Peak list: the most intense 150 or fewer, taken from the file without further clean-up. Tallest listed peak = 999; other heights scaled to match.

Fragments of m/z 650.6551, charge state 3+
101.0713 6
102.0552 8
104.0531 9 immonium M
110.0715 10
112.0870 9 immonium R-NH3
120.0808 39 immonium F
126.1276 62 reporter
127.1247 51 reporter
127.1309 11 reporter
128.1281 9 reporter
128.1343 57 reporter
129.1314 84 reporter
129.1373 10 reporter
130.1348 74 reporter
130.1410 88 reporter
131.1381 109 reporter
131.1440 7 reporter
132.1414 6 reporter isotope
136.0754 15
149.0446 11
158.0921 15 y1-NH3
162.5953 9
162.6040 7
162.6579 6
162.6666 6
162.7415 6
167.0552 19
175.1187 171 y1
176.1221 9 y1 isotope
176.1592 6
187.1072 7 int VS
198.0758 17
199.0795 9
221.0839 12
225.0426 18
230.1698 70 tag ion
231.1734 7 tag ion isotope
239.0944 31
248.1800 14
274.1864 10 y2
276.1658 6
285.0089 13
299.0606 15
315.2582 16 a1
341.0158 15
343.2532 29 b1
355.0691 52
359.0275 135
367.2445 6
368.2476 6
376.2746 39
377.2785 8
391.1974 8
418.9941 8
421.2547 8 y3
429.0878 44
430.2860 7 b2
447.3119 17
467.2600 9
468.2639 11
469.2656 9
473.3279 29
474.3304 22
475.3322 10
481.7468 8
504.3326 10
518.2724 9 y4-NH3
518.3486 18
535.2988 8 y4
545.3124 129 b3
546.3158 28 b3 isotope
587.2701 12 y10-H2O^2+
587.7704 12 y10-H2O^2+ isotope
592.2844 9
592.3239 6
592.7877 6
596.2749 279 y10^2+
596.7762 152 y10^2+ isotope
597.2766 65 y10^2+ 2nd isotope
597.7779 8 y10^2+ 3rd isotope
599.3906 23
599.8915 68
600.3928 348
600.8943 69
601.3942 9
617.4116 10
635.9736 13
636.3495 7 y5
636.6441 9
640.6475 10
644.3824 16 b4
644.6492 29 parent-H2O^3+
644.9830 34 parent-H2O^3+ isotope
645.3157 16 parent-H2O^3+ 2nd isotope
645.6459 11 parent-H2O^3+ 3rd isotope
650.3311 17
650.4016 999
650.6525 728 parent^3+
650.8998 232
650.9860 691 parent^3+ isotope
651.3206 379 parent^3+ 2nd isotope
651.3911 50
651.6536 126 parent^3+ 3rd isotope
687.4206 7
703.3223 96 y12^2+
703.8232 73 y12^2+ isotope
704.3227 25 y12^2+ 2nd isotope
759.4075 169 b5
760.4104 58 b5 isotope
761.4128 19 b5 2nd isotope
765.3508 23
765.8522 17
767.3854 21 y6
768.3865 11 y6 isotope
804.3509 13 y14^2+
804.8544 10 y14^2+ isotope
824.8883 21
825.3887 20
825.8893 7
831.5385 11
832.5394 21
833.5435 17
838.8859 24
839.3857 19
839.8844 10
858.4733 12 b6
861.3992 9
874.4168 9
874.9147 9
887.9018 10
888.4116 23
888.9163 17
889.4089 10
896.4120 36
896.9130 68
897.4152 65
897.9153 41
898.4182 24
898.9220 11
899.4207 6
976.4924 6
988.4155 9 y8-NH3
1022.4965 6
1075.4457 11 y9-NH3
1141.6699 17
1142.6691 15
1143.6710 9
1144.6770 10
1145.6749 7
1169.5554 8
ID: [TMT6plex]-ISDVDVSSEMTNFVR, carrying a sodium ion in place of a proton (+21.982 Da) at an undetermined site
Posterior probability: 90%
Next best: none

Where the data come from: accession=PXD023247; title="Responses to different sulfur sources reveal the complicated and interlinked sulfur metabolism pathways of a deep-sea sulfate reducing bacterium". This one is from Oceanidesulfovibrio marinus. Digest: trypsin. Spectra from Q Exactive Plus, fragmentation method HCD.